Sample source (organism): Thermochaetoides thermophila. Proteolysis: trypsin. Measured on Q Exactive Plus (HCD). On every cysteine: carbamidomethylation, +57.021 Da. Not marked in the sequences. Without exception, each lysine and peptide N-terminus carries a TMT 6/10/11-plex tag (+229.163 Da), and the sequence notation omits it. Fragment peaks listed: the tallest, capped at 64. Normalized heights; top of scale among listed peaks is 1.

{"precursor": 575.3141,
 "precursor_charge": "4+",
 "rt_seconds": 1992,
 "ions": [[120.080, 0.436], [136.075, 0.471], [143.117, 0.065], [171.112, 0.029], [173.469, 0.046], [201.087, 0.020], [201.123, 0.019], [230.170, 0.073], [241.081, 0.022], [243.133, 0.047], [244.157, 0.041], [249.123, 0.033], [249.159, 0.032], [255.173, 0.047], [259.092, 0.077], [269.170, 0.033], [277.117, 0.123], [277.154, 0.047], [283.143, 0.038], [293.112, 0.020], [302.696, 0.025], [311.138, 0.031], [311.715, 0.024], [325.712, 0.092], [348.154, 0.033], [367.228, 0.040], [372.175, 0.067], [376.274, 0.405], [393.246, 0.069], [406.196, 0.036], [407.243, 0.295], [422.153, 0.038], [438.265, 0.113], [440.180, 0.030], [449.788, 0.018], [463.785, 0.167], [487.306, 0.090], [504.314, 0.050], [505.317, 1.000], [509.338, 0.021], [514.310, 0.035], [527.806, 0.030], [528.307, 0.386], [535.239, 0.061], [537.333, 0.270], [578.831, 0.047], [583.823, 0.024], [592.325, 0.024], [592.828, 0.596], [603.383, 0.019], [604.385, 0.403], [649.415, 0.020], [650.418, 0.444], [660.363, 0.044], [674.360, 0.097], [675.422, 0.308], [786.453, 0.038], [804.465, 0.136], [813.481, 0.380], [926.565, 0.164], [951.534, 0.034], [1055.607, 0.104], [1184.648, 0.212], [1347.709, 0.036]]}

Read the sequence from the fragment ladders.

The neutral mass calculated from the precursor m/z 575.3141 and charge 4+ is 2297.227 Da.

We read the y series from the C-terminus, starting from water plus a proton (19.018):
y1 376.274: +357.256 = K(+229.16)
y2 505.317: +129.043 = E
y3 604.385: +99.068 = V
y4 675.422: +71.037 = A
y5 804.465: +129.043 = E
y6 951.534: +147.069 = F
Gap between the last y ion and the whole peptide (MH+): 1346.70 = a gap of unknown composition

For the b series, read from the N-terminus and start from a proton (1.007):
b1 367.228: +366.221 = H with the terminal +229.16
b2 438.265: +71.037 = A
b3 537.333: +99.068 = V
b4 650.418: +113.085 = L/I
b5 813.481: +163.063 = Y
b6 926.565: +113.084 = L/I
b7 1055.607: +129.042 = E
b8 1184.648: +129.041 = E
b9 1347.709: +163.061 = Y

Match: HAVIYLEEYFEAVEK, calculated mass 2297.235 Da. The ladders do not distinguish L from I.

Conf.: 0.99
Annotation:
120.080 → imm. F
136.075 → imm. Y
143.117 → int AV-CO
171.112 → int AV
201.087 → int EA
230.170 → cleaved tag
241.081 → int EE-H2O
243.133 → int LE
244.157 → y2-H2O 2+
249.123 → int FE-CO
249.159 → int IY-CO
259.092 → int EE
269.170 → b3 2+
277.117 → int FE
277.154 → int IY
283.143 → int YF-CO
293.112 → int EY
302.696 → y3 2+
311.138 → int YF
325.712 → b4 2+
348.154 → int FEA
367.228 → b1
372.175 → int LEE
376.274 → y1
406.196 → int YLE
407.243 → b5 2+
422.153 → int EEY
438.265 → b2
440.180 → int EYF
463.785 → b6 2+
487.306 → y2-H2O
505.317 → y2
509.338 → a3
528.307 → b7 2+
535.239 → int YLEE
537.333 → b3
583.823 → b8-H2O 2+
592.828 → b8 2+
604.385 → y3
650.418 → b4
674.360 → b9 2+
675.422 → y4
786.453 → y5-H2O
804.465 → y5
813.481 → b5
926.565 → b6
951.534 → y6
1055.607 → b7
1184.648 → b8
1347.709 → b9